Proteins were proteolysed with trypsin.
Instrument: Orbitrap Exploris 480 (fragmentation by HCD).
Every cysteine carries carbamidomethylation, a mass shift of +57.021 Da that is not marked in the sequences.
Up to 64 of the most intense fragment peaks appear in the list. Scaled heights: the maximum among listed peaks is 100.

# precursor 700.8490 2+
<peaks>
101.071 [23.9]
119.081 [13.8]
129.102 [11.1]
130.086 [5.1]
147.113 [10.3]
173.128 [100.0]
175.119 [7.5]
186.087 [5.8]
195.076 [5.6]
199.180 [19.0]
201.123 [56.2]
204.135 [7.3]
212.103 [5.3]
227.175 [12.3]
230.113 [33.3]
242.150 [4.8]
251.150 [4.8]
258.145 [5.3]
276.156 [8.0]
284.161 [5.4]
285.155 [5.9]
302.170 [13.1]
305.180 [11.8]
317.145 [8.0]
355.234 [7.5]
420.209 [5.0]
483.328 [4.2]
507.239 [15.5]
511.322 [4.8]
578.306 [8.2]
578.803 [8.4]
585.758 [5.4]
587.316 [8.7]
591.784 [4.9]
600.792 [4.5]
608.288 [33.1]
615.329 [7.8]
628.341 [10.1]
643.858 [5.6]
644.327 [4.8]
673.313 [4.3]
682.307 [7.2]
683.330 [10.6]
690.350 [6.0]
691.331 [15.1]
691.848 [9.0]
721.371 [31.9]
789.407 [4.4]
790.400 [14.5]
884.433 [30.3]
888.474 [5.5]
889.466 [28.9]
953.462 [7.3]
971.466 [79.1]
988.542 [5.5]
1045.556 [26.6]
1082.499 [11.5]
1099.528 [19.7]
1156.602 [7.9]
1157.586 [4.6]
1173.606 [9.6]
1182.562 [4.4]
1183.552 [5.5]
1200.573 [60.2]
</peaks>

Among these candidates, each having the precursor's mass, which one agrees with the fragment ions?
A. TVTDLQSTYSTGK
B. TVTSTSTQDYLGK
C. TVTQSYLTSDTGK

Choice C (TVTQSYLTSDTGK).

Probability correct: 99%
Fragment ions: {"Imm-Q": 101.07, "y1-H2O": 129.10, "y1-NH3": 130.09, "y1": 147.11, "a2": 173.13, "b2": 201.12, "y2": 204.14, "internal-TQ-H2O": 212.10, "internal-TQ": 230.11, "b3-H2O": 284.16, "b3": 302.17, "y3": 305.18, "internal-TQS": 317.15, "y4": 420.21, "y5": 507.24, "y11-H2O++": 591.78, "y11++": 600.79, "y6": 608.29, "p-H2O++": 691.85, "y7": 721.37, "y8": 884.43, "y9-H2O": 953.46, "y9": 971.47, "y10-NH3": 1082.50, "y10": 1099.53, "y11-H2O": 1182.56, "y11-NH3": 1183.55, "y11": 1200.57}
Likely also present: ILQGVVVGDKNEK, charge 2, m/z 699.90; its peaks: b2 227.18, y2 276.16, b3 355.23, b5 511.32, y7 789.41, y8 888.47